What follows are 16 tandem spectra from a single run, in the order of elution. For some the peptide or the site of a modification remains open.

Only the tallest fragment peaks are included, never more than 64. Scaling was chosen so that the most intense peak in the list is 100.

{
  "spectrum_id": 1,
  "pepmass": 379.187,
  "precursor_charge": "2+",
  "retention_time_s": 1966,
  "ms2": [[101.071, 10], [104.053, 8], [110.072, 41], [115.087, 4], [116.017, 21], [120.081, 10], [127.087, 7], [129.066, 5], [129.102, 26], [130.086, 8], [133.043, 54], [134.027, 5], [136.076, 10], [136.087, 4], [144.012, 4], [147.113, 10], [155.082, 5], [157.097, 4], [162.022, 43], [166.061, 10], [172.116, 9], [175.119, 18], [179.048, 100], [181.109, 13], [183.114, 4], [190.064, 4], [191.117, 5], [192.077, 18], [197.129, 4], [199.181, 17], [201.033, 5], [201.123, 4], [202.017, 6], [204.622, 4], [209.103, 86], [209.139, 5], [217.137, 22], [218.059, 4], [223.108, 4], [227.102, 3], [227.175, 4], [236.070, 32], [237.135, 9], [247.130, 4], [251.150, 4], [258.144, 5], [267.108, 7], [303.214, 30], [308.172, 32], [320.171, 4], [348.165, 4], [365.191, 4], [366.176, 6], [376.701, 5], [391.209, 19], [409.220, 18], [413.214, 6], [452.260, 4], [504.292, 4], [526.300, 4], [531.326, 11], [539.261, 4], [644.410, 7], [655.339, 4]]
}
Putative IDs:
- AHVTLGC(cam), 98%
Ions assigned:
- 179.048: y1
- 209.103: b2
- 133.043: imm C(cam)
- 110.072: imm H
- 308.172: b3
- 236.070: y2
- 391.209: b4-H2O
- 409.220: b4
- 181.109: a2
- 237.135: int HV
- 209.139: int HV-CO
- 504.292: b5-H2O
- 201.123: int VT
- 218.059: y2-H2O
- 183.114: int VT-H2O

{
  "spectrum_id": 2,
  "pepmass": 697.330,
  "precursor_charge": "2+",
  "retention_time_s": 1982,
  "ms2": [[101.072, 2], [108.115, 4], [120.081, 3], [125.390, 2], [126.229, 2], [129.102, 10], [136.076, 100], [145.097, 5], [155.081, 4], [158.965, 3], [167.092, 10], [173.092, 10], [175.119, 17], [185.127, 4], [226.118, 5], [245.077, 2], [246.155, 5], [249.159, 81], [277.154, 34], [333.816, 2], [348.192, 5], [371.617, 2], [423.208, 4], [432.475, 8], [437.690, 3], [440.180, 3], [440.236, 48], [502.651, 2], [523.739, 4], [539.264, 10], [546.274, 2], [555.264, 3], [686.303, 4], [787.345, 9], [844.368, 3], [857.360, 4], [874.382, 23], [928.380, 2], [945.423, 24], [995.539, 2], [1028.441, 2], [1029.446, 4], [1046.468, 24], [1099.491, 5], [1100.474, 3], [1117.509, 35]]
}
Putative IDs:
- YLATASTMDH(cam)AR, 90%
Ions assigned:
- 136.076: imm Y
- 249.159: a2
- 440.236: y3
- 1117.509: y10
- 277.154: b2
- 945.423: y8
- 1046.468: y9
- 874.382: y7
- 175.119: y1
- 173.092: int AT
- 787.345: y6
- 145.097: int AT-CO
- 348.192: b3
- 1099.491: y10-H2O
- 246.155: y2
- 423.208: y3-NH3
- 185.127: int LA
- 686.303: y5
- 523.739: y9^2+
- 857.360: y7-NH3
- 155.081: int AT-H2O
- 1029.446: y9-NH3
- 1100.474: y10-NH3
- 555.264: y4
- 437.690: y7^2+

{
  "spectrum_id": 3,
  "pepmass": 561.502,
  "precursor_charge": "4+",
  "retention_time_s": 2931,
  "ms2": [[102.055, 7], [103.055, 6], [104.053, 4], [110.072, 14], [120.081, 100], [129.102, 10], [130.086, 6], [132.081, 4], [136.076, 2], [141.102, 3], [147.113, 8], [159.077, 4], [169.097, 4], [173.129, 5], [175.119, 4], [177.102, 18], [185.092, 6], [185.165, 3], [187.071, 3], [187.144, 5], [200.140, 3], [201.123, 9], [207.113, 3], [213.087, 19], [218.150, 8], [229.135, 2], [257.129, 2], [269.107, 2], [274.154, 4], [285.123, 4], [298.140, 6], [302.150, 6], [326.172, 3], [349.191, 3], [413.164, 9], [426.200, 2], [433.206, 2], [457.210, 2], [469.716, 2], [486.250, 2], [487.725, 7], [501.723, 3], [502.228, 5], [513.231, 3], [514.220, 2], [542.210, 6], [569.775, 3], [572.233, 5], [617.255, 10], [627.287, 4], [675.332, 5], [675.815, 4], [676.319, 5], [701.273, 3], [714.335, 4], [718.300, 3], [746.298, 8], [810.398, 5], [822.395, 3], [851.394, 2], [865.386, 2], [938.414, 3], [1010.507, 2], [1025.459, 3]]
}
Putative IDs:
- (cam)-FPAEDEFPDLSSHNNHMAK, 75%
Ions assigned:
- 120.081: imm F
- 213.087: int PD
- 177.102: a1
- 110.072: imm H
- 129.102: y1-H2O
- 617.255: b5
- 201.123: y2-NH3
- 413.164: int PAED
- 147.113: y1
- 218.150: y2
- 746.298: b6
- 102.055: imm E
- 185.092: int PD-CO
- 130.086: y1-NH3
- 542.210: int PAEDE
- 298.140: int PAE
- 302.150: b2
- 502.228: b4
- 676.319: y12^2+ M+1
- 169.097: int PA
- 627.287: y11^2+
- 274.154: a2
- 675.815: y12^2+
- 714.335: y6
- 104.053: imm M
- 569.775: y10^2+
- 1025.459: y9
- 141.102: int PA-CO
- 326.172: int PDL
- 513.231: y9^2+
- 718.300: a6
- 349.191: y3
- 200.140: y2-H2O
- 851.394: y7
- 269.107: int HM
- 469.716: y8^2+
- 486.250: y4
- 426.200: y7^2+

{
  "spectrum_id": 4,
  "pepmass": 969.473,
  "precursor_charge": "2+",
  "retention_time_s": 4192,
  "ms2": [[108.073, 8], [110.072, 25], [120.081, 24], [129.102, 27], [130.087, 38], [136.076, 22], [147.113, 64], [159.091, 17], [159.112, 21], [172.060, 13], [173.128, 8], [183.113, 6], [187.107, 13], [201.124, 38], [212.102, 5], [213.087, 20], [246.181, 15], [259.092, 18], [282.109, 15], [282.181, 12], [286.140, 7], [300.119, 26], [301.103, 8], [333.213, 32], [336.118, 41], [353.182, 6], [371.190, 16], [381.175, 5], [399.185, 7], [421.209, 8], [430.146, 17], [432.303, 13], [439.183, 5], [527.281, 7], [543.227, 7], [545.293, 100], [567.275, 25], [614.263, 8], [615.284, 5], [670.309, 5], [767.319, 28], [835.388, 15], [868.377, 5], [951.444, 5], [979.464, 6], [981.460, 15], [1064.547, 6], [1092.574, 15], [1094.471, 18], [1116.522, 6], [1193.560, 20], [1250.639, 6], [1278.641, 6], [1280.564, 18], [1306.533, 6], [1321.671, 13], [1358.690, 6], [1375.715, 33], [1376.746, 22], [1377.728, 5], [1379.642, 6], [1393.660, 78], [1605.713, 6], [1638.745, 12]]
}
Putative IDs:
- ISVGSDADLVIWDPDSVK with a sodium ion in place of a proton (+21.982 Da) (unlocalised), 90%
Ions assigned:
- 545.293: y5
- 1393.660: b13
- 147.113: y1
- 201.124: b2
- 130.087: y1-NH3
- 333.213: y3
- 767.319: b8
- 129.102: y1-H2O
- 300.119: int PDS
- 159.112: int SV-CO
- 213.087: int DP
- 159.091: imm W
- 246.181: y2
- 282.109: int PDS-H2O
- 1092.574: b11
- 187.107: int SV
- 282.181: b3-H2O
- 1638.745: y15
- 173.128: a2
- 399.185: int PDSV
- 527.281: y5-H2O
- 183.113: b2-H2O
- 1605.713: b15
- 1278.641: b12
- 979.464: b10
- 1250.639: a12

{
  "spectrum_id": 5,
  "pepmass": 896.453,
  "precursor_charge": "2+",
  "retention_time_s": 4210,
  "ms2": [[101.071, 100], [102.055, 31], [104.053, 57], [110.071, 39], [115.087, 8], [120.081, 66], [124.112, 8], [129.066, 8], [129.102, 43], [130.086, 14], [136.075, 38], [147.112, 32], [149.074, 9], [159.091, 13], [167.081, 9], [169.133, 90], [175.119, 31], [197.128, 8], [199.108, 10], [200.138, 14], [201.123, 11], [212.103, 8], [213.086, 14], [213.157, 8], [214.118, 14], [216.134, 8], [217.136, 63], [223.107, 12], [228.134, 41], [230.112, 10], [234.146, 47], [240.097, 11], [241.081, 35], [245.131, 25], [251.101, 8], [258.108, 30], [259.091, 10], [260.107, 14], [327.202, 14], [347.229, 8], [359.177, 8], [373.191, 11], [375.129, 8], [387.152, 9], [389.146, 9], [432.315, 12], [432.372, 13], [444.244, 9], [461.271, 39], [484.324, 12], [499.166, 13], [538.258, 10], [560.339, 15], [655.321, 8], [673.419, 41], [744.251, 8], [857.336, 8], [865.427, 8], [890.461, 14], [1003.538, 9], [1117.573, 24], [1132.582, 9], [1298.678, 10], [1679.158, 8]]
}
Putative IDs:
- LMQEEEMNILVNLSK as its M+1 isotope, 95%
Ions assigned:
- 101.071: imm Q
- 217.136: a2
- 104.053: imm M
- 234.146: y2
- 129.102: y1-H2O
- 673.419: y6
- 461.271: y4
- 147.112: y1
- 102.055: imm E
- 245.131: b2
- 560.339: y5
- 130.086: y1-NH3
- 327.202: int LVN
- 373.191: b3
- 444.244: y4-NH3
- 387.152: int QEE
- 389.146: int MQE
- 216.134: y2-H2O
- 347.229: y3
- 359.177: int MNI

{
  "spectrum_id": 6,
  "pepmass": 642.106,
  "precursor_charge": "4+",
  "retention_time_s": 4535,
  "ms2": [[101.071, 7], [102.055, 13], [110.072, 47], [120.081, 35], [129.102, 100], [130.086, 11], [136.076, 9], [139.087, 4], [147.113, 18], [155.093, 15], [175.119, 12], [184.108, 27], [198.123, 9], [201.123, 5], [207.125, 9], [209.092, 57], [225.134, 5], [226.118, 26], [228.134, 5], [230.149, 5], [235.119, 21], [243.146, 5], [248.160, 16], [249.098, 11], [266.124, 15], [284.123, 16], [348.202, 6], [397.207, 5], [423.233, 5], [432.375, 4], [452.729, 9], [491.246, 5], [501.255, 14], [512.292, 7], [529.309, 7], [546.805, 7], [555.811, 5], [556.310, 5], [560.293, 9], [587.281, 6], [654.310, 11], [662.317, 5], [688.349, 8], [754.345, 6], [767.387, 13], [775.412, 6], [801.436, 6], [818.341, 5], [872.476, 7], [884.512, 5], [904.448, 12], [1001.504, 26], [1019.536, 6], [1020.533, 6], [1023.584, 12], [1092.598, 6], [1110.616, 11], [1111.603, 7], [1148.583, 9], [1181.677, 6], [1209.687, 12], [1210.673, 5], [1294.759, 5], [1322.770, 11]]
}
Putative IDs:
- NKPSLIRDLLDSVLPHLYNETK, 90%
Ions assigned:
- 129.102: y1-H2O
- 110.072: imm H
- 226.118: b2-NH3
- 1001.504: y8
- 147.113: y1
- 248.160: y2
- 501.255: y8^2+
- 102.055: imm E
- 767.387: y6
- 904.448: y7
- 654.310: y5
- 130.086: y1-NH3
- 136.076: imm Y
- 452.729: y7^2+
- 754.345: int PHLYNE
- 348.202: int LPH
- 230.149: y2-H2O
- 491.246: y4
- 225.134: b2-H2O
- 243.146: b2

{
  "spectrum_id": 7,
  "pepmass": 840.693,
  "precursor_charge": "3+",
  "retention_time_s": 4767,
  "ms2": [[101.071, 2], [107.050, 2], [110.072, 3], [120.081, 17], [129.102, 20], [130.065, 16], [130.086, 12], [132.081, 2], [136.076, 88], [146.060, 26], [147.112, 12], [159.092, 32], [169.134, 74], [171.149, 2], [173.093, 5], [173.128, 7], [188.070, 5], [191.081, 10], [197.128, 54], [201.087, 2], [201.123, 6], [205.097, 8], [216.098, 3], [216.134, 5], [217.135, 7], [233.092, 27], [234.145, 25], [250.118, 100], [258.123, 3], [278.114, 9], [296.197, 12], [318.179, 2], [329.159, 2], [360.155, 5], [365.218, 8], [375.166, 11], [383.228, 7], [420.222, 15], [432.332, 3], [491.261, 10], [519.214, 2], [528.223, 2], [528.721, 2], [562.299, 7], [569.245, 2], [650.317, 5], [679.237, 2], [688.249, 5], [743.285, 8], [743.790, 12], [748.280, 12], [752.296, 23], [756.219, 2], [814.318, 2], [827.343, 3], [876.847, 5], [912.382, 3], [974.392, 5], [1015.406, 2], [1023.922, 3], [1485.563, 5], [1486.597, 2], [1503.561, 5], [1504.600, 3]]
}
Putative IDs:
- NYPVVSIEDPFDQDDWAAWSK with a calcium ion in place of two protons (+37.947 Da) (unlocalised), 90%
Ions assigned:
- 250.118: a2
- 136.076: imm Y
- 169.134: int PV-CO
- 197.128: int PV
- 159.092: imm W
- 234.145: y2
- 752.296: y12^2+
- 129.102: y1-H2O
- 120.081: imm F
- 420.222: y3
- 147.112: y1
- 743.790: y12-NH3^2+
- 130.086: y1-NH3
- 296.197: int PVV
- 375.166: b3
- 491.261: y4
- 278.114: b2
- 743.285: y12-H2O^2+
- 173.128: int SI-CO
- 562.299: y5
- 383.228: int PVVS
- 201.123: int SI
- 216.134: y2-H2O
- 974.392: y16^2+
- 1485.563: y12-H2O
- 360.155: int DPF
- 1023.922: y17^2+
- 258.123: int WA
- 756.219: int PFDQD(ca)D
- 101.071: imm Q
- 1015.406: y17-NH3^2+
- 329.159: int WAA

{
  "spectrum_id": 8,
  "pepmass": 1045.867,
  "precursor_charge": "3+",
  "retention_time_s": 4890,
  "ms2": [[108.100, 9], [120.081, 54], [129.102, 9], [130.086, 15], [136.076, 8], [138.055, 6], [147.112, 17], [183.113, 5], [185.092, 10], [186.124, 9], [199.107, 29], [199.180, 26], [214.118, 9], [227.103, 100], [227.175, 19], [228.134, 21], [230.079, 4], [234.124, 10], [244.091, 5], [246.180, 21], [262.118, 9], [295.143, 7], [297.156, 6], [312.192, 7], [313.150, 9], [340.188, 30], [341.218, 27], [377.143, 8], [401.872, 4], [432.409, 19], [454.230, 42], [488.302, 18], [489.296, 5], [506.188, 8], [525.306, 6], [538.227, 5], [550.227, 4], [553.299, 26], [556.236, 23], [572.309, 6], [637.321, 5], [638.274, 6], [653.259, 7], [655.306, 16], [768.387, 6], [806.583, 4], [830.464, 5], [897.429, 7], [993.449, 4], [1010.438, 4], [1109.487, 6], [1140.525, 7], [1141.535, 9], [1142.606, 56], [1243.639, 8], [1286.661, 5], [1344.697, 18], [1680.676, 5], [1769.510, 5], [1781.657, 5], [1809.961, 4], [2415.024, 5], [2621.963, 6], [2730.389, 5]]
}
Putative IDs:
- IINFFEDNFVPEINVTTPSQNEVLEVK, 90%
Ions assigned:
- 1142.606: y10
- 120.081: imm F
- 454.230: int PEIN
- 340.188: int PEI
- 341.218: b3
- 553.299: int PEINV
- 199.180: a2
- 556.236: int PSQNE
- 246.180: y2
- 227.175: b2
- 1344.697: y12
- 488.302: y4
- 147.112: y1
- 655.306: int PSQNEV
- 130.086: y1-NH3
- 313.150: int PSQ
- 1141.535: b9 M+1
- 129.102: y1-H2O
- 1243.639: y11
- 506.188: int FEDN
- 377.143: int DNF
- 1140.525: b9
- 538.227: int NFFE
- 830.464: y7
- 993.449: b8

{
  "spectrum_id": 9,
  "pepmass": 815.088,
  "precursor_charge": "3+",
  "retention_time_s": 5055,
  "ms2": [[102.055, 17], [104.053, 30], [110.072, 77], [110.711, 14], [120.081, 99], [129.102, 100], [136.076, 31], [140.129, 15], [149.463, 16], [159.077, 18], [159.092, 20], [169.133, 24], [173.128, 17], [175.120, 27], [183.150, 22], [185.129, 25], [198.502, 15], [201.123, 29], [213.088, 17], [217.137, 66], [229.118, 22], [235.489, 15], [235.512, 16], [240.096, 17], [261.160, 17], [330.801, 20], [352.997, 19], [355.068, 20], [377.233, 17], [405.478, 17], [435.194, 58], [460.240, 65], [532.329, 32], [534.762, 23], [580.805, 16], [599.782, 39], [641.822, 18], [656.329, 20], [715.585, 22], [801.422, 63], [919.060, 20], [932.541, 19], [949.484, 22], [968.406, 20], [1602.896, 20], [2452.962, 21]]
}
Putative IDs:
- LASPIHPDVVMLIAFPGDILMR with a calcium ion in place of two protons (+37.947 Da) (unlocalised), 40%
Ions assigned:
- 120.081: imm F
- 110.072: imm H
- 801.422: y7
- 435.194: b8^2+
- 599.782: b11^2+
- 532.329: y4
- 104.053: imm M
- 175.120: y1
- 185.129: b2
- 656.329: b12^2+

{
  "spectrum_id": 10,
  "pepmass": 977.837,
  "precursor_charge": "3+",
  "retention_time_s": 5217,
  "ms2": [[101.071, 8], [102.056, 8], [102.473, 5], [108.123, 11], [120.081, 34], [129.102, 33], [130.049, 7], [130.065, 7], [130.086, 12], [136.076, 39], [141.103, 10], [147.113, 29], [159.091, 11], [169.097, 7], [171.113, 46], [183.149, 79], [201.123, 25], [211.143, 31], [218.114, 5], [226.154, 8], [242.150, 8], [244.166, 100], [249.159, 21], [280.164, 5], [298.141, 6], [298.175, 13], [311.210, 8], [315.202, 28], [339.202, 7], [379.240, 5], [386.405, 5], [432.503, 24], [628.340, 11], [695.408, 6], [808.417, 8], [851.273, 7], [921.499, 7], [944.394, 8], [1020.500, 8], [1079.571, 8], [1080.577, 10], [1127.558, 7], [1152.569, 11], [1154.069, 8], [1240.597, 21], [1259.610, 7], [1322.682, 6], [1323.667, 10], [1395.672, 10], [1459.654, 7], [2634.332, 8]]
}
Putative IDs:
- LGAPISSGLSDLFDLTSGVGTLSGSYVAPK with a sodium ion in place of a proton (+21.982 Da); the site is not settled, 40%
Ions assigned:
- 244.166: y2
- 183.149: int PI-CO
- 171.113: b2
- 136.076: imm Y
- 120.081: imm F
- 129.102: y1-H2O
- 211.143: int PI
- 147.113: y1
- 315.202: y3
- 201.123: int IS
- 1240.597: y25^2+
- 298.175: y3-NH3
- 130.086: y1-NH3
- 141.103: int AP-CO
- 1395.672: b14
- 1080.577: y11 M+1
- 242.150: b3
- 1020.500: b11
- 226.154: y2-H2O
- 808.417: y8
- 1079.571: y11
- 339.202: b4
- 169.097: int AP
- 921.499: y9
- 1322.682: y14

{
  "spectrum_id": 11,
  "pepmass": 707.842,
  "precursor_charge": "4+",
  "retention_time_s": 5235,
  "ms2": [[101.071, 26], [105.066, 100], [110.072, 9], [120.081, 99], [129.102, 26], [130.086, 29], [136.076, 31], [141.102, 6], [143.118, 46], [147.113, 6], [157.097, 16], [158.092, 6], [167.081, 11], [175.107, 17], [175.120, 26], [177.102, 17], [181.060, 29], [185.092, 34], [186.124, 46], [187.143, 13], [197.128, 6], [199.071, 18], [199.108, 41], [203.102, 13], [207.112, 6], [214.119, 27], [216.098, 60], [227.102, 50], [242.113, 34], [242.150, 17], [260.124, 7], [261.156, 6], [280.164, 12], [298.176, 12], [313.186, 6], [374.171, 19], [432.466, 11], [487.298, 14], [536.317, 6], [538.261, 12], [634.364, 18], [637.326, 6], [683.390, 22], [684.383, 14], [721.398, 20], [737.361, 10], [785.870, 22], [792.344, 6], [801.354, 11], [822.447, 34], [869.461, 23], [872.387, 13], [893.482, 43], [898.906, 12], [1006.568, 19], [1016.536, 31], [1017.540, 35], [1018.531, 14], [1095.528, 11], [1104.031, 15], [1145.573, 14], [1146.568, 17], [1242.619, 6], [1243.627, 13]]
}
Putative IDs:
- SQTTGFPSLITIFSAPNYLDVYNNK and a calcium ion in place of two protons (+37.947 Da), position not fixed by the fragments, 40%
Ions assigned:
- 120.081: imm F
- 216.098: b2
- 242.113: int TTG-H2O
- 136.076: imm Y
- 130.086: y1-NH3
- 101.071: imm Q
- 129.102: y1-H2O
- 199.071: b2-NH3
- 1104.031: y19^2+
- 898.906: y15^2+
- 538.261: y4
- 298.176: int PSL
- 280.164: int PSL-H2O
- 1095.528: y19-NH3^2+
- 260.124: int TTG
- 261.156: y2
- 147.113: y1
- 637.326: y5

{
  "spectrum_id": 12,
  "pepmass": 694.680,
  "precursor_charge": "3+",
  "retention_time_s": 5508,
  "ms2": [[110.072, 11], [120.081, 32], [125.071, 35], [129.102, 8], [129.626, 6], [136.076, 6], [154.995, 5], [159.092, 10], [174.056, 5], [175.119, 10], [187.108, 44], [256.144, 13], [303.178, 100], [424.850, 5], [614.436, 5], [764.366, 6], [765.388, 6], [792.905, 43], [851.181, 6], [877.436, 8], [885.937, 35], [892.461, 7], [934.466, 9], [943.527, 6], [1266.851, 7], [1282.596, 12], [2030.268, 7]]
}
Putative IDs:
- DVPWGVDSLITLAFQDQR with a sodium ion in place of a proton (+21.982 Da) (unlocalised), 40%
Ions assigned:
- 303.178: y2
- 187.108: a2
- 792.905: y14^2+
- 885.937: y15^2+
- 120.081: imm F
- 175.119: y1
- 159.092: imm W
- 934.466: y16^2+
- 877.436: y7
- 764.366: y6

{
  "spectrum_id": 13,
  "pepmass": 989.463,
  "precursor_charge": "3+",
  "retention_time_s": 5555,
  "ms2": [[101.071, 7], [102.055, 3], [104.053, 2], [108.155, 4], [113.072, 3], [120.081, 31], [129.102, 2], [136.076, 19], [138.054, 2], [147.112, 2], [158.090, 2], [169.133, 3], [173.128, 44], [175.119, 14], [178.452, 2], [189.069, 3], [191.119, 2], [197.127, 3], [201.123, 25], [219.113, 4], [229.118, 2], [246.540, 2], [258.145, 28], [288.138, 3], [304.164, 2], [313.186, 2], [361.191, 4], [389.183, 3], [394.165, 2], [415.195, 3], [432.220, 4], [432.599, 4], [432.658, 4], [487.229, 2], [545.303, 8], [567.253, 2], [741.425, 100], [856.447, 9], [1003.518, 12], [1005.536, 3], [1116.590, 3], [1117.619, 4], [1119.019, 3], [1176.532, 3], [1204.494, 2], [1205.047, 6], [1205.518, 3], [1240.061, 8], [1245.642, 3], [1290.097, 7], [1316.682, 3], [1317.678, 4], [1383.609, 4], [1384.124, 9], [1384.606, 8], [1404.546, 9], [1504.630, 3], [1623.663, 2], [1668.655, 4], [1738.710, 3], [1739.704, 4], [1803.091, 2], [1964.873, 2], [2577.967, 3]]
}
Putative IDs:
- TVGMVAGDEETYEVFAELFDPVIQER and a sodium ion in place of a proton (+21.982 Da), position not fixed by the fragments, 90%
Ions assigned:
- 741.425: y6
- 173.128: a2
- 120.081: imm F
- 258.145: b3
- 201.123: b2
- 136.076: imm Y
- 175.119: y1
- 1003.518: y8
- 856.447: y7
- 1404.546: b13
- 545.303: y4
- 1240.061: y21^2+
- 101.071: imm Q
- 361.191: a4
- 1317.678: y11 M+1
- 432.220: y3
- 1383.609: y24^2+
- 219.113: int FA
- 169.133: int PV-CO
- 102.055: imm E
- 389.183: b4
- 288.138: int VGM
- 197.127: int PV
- 1245.642: y10
- 1316.682: y11
- 1116.590: y9
- 415.195: y3-NH3
- 189.069: int GM
- 191.119: int FA-CO
- 104.053: imm M
- 304.164: y2
- 229.118: int EV
- 158.090: y1-NH3

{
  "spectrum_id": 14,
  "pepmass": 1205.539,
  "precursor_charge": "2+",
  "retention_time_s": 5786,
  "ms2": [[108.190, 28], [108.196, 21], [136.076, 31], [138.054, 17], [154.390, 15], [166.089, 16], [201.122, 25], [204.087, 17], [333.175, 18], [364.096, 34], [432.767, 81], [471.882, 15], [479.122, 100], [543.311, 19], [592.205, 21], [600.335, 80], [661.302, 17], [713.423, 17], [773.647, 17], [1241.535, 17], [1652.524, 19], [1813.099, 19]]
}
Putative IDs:
- C(pyrocam)GYDLDGC(cam)PVWYDIIGPLDAK, 40%
Ions assigned:
- 479.122: b4
- 600.335: y6
- 364.096: b3
- 136.076: imm Y
- 201.122: y2-NH3
- 592.205: b5
- 543.311: y5
- 333.175: y3
- 713.423: y7

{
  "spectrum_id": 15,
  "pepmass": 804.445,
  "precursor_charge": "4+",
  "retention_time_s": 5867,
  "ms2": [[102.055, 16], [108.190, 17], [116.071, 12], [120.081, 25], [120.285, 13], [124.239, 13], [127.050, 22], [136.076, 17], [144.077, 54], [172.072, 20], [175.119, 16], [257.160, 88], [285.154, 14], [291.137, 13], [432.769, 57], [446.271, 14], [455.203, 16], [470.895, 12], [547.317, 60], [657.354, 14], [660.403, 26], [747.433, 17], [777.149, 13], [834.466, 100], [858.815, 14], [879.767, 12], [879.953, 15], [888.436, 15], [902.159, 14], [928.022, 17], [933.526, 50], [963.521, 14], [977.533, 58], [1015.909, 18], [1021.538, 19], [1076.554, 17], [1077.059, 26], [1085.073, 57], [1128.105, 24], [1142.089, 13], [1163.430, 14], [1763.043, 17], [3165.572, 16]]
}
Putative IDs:
- (cam)-NLDIERPTYTNLNRLIGQIVSSITASLR, 35%
Ions assigned:
- 834.466: y8
- 257.160: a2
- 547.317: y5
- 977.533: y26^3+
- 1085.073: b18^2+
- 144.077: a1
- 933.526: y9
- 1077.059: b18-NH3^2+ M+1
- 660.403: y6
- 172.072: b1
- 747.433: y7
- 1076.554: b18-NH3^2+
- 136.076: imm Y
- 102.055: imm E
- 175.119: y1
- 446.271: y4
- 285.154: b2

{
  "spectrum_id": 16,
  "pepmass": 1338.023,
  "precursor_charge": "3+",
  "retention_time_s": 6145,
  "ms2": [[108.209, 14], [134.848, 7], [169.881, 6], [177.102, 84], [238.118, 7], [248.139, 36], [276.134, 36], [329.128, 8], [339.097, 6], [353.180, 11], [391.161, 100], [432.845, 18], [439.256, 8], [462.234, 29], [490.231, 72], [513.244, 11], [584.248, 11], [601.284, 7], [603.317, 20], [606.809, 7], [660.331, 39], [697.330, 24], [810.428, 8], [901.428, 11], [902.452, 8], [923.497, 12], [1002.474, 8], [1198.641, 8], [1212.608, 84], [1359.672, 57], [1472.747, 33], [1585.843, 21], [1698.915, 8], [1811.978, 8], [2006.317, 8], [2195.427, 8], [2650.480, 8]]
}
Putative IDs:
- (cam)-FADVLGLEEETLGSVPSPAC(cam)ALLLLFPLTAQHENFR, 40%
Ions assigned:
- 391.161: b3
- 1212.608: y10
- 177.102: a1
- 490.231: b4
- 1359.672: y11
- 660.331: b6
- 276.134: b2
- 248.139: a2
- 1472.747: y12
- 462.234: a4
- 1585.843: y13
- 603.317: b5
- 513.244: int PAC(cam)AL
- 584.248: int PSPAC(cam)A
- 901.428: y7
- 353.180: int PSPA
- 1698.915: y14
- 1002.474: y8
- 329.128: int PAC(cam)
- 902.452: b8
- 606.809: y10^2+

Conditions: Sampled organism(s): Mus musculus. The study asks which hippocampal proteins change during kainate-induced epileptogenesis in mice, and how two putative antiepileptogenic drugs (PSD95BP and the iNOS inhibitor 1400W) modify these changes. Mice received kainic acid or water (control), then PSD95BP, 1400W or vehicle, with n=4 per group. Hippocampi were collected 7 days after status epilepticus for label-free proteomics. Sample details: strain: C57BL/6J; material: hippocampus; time: 7 days after status epilepticus induction. The enzyme used for digestion was trypsin. Mass spectrometer used: Q Exactive.